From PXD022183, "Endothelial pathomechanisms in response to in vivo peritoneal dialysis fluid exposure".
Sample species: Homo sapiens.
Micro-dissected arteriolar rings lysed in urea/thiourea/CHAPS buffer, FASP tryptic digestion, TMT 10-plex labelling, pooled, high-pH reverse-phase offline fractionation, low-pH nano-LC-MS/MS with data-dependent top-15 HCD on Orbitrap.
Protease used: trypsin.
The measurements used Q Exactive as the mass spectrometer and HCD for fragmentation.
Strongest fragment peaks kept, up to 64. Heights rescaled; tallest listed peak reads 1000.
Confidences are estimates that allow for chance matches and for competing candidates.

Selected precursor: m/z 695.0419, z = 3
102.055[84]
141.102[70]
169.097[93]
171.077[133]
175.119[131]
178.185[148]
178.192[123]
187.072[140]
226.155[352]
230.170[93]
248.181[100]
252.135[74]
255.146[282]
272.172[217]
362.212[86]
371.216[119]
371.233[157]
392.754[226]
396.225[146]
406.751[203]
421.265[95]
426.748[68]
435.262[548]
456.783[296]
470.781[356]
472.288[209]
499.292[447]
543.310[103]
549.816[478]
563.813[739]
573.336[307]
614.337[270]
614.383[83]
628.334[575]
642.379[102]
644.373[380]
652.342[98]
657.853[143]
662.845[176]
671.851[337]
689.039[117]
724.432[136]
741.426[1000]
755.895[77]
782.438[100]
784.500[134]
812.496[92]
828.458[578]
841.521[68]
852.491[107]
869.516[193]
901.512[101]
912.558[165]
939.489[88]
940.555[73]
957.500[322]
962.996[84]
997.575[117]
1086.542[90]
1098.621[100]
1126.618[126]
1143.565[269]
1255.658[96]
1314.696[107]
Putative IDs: {"[TMT6plex]-RGLGAGAGAGEESPATSLPR": "99%"}
PTMs: a TMT 6/10/11-plex tag on the N-terminus
Formula: C84[13C]4H148N27[15N]O30
Theoretical neutral mass: 2082.1021 Da
Precursor mass error: +0.9 ppm
Intensity explained: 74%
Bond coverage: 13 of 19
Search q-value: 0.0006
Species: Homo sapiens
Measured neutral mass: 2082.104 Da
Residues whose order the peaks leave open: R1-G6, S17-L18
Peak identities: {"imm(E)": 102.055, "int(PA-CO)": 141.102, "int(PA)": 169.097, "y1": 175.119, "int(GE)": 187.072, "cleaved tag": 230.170, "y2-NH3": 255.146, "y2": 272.172, "y7-H2O++": 362.212, "y7++": 371.216, "b6++": 371.233, "b7++": 406.751, "b8-NH3++": 426.748, "b8++": 435.262, "b9++": 470.781, "y4": 472.288, "b10++": 499.292, "b11++": 563.813, "y5": 573.336, "b12++": 628.334, "y6": 644.373, "b13-H2O++": 662.845, "b13++": 671.851, "precursor-H2O+++": 689.039, "b6-NH3": 724.432, "y7": 741.426, "b15++": 755.895, "a7": 784.500, "b7": 812.496, "y8": 828.458, "a8": 841.521, "b8-NH3": 852.491, "b8": 869.516, "a9": 912.558, "y9-H2O": 939.489, "b9": 940.555, "y9": 957.500, "b10": 997.575, "y10": 1086.542, "a11": 1098.621, "b11": 1126.618, "y11": 1143.565, "b12": 1255.658}